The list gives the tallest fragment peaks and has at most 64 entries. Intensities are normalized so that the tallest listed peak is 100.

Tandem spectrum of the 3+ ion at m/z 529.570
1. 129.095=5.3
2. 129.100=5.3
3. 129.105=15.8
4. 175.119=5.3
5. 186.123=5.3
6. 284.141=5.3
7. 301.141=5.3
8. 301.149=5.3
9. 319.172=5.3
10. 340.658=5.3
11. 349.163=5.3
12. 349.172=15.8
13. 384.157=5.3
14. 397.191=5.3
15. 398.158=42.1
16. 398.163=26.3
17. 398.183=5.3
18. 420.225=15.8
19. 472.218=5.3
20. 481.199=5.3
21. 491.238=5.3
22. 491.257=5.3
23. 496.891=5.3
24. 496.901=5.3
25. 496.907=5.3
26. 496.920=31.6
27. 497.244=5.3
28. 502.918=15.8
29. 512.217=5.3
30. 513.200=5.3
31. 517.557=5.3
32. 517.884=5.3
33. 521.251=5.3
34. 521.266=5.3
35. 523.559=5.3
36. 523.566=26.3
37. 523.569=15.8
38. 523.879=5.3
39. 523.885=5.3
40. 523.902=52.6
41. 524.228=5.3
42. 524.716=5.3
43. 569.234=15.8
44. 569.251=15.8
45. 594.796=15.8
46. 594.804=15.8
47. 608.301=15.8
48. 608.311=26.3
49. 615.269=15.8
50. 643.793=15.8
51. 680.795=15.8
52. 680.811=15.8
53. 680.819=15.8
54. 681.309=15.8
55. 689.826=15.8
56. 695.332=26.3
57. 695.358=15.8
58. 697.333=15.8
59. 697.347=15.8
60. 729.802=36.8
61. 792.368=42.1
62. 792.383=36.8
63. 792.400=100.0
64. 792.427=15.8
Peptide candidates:
#1 KGDGGGRS(ph)PSSTTSGR - almost certain, 99%
Chemical formula: C57H100N23O28P | Calculated monoisotopic mass: 1585.6846 Da | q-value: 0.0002 | Protein: Uncharacterized protein (CHLRE_12g540700v5, A0A2K3D6Y3) | Location: 34-49 | Protein's organism: Chlamydomonas reinhardtii
Ion assignments: 175.119 -> y1; 319.172 -> y3; 420.225 -> y4; 521.266 -> y5; 608.301 -> y6; 695.332 -> y7; 792.383 -> y8; 615.269 -> y12(2+); 729.802 -> y15(2+); 186.123 -> b2; 301.149 -> b3; 472.218 -> b6; 398.163 -> b8(2+); 594.796 -> y13-H3PO4(2+); 680.811 -> y15-H3PO4(2+); 697.333 -> b8-H3PO4; 349.172 -> b8-H3PO4(2+); 481.199 -> b10-H2O(2+); 524.716 -> b11-H2O(2+); 496.907 -> parent-H3PO4(3+); 523.566 -> parent-H2O(3+); 523.885 -> parent-NH3(3+); 497.244 -> parent-H3PO4(3+)+i; 681.309 -> y15-H3PO4(2+)+i

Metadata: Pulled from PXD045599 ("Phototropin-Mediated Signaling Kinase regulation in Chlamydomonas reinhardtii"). The analysed material came from Chlamydomonas reinhardtii. The proteins underwent trypsin digestion. Instrument = TripleTOF 5600.